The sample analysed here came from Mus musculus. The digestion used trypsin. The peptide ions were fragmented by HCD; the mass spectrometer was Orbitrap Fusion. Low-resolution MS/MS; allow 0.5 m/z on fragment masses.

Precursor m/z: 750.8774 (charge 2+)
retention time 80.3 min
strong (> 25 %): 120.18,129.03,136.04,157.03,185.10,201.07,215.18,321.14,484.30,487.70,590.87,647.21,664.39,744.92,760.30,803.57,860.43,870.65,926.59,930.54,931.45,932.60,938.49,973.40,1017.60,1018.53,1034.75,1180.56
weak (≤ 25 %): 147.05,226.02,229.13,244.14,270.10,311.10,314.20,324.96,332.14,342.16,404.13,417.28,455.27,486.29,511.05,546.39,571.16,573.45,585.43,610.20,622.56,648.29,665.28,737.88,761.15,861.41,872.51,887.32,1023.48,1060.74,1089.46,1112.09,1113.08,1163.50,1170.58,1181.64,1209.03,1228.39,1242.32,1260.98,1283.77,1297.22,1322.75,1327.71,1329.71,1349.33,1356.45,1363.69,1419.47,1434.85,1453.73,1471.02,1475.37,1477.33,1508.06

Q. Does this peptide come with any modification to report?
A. Yes - acetylation on the N-terminus.

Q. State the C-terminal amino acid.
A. Lysine [K].

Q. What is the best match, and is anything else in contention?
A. [+42.0106]-MFYSGLLTEGGRK
Certainty: almost certain, 99%
Competing matches: none close

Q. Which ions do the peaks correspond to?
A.
  147.05 y1
  417.28 y4
  546.39 y5
  647.21 y6
  760.30 y7
  930.54 y9
  1017.60 y10
  1180.56 y11
  590.87 y11^2
  1327.71 y12
  664.39 y12^2
  321.14 b2
  484.30 b3
  571.16 b4
  129.03 y1-H2O
  342.16 y3-H2O
  1163.50 y11-NH3
  610.20 b5-H2O
  120.18 F immonium
  136.04 Y immonium
  648.29 y6 isotope
  761.15 y7 isotope
  931.45 y9 isotope
  1018.53 y10 isotope
  1181.64 y11 isotope

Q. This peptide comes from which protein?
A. Nuclear receptor-interacting protein 3 (Nrip3, Q9JJR9), residues 1 to 13.